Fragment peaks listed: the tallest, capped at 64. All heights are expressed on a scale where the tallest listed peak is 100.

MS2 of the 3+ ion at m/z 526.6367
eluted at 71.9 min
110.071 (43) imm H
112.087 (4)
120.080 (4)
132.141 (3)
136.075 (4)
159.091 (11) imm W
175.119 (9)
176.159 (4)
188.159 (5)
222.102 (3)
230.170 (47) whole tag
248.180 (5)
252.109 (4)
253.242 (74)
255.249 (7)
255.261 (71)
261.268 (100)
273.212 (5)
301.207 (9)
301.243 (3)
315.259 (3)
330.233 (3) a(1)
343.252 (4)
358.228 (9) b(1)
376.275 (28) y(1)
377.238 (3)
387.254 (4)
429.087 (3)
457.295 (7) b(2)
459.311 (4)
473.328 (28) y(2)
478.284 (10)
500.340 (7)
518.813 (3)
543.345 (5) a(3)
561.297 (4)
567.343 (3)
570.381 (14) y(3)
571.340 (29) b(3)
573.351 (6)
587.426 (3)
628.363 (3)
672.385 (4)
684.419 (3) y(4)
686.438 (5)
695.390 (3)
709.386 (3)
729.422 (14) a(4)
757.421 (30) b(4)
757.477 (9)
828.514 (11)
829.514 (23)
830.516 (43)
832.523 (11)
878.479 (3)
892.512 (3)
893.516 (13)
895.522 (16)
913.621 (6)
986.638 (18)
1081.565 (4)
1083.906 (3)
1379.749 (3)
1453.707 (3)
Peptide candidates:
1. [TMT6plex]-QVNWHNPPK[TMT6plex] [almost certain]
Elemental formula: C67[13C]8H114N18[15N]2O17; Theoretical neutral mass: 1576.8880 Da; Precursor mass error: +0.2 ppm; Bond coverage: 8 of 8; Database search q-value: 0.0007; Source protein: PID domain-containing protein (MGAL_10B000007, A0A8B6CET4); Location: 47-55; Species: Mytilus galloprovincialis; Measured neutral mass: 1576.888 Da; Stretches of unproven order: none

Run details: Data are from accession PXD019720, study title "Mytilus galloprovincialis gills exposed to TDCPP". Organism(s): Mytilus galloprovincialis. Mediterranean mussels were exposed for 7 and 28 days to seawater (control), an acetone solvent control, or 10 µg/L of the flame retardant TDCPP, and their gill proteomes were compared. Gill protein pools from the six treatments were labelled with TMT 6-plex, with one pool per treatment in each of three multiplexed experiments. Each experiment was split into eight high-pH reversed-phase fractions. The sample: run type: fraction series; material: gills; mixed conditions: control, solvent control (acetone) and TDCPP 10 µg/L at 7 and 28 days; extract: high pH reversed-phase peptide fraction; fraction: fraction 7. Enzyme used for proteolysis: trypsin. The instrument was LTQ Orbitrap Elite.